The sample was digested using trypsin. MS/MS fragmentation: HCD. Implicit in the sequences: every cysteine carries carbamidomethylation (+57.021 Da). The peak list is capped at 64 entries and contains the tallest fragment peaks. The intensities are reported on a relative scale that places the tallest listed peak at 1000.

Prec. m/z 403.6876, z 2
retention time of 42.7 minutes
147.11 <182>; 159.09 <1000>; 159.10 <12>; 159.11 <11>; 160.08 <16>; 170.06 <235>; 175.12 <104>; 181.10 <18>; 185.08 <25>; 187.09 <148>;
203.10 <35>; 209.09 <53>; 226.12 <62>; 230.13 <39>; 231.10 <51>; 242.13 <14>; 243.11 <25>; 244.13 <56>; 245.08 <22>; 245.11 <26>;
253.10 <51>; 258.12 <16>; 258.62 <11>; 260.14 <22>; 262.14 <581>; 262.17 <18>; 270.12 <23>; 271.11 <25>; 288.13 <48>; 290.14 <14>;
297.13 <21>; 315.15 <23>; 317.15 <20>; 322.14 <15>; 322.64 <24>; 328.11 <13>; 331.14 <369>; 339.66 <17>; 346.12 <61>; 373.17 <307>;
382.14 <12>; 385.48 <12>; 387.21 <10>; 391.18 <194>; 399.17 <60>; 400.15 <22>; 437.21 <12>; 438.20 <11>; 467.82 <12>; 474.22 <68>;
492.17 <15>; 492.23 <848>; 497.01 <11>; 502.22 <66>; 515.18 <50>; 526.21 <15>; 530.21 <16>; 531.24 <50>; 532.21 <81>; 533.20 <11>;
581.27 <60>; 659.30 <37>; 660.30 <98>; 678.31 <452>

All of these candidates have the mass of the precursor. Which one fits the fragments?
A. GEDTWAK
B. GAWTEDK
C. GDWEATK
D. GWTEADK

It is B, GAWTEDK. b and y ions matched to peaks: 1 for A, 7 for B, 1 for C and 2 for D.

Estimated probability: 99%
Identified fragments:
m/z 147.11: y1+
m/z 262.14: y2+
m/z 391.18: y3+
m/z 492.23: y4+
m/z 678.31: y5+
m/z 339.66: y5++
m/z 315.15: b3+
m/z 244.13: y2-H2O+
m/z 245.11: y2-NH3+
m/z 373.17: y3-H2O+
m/z 474.22: y4-H2O+
m/z 660.30: y5-H2O+
m/z 331.14: y5-NH3++
m/z 297.13: b3-H2O+
m/z 203.10: int TE-CO
m/z 230.13: int AW-CO
m/z 231.10: int TE
m/z 245.08: int ED
m/z 258.12: int AW
m/z 260.14: int WT-CO
m/z 270.12: int WT-H2O
m/z 288.13: int WT
m/z 328.11: int TED-H2O
m/z 346.12: int TED
m/z 159.09: W immonium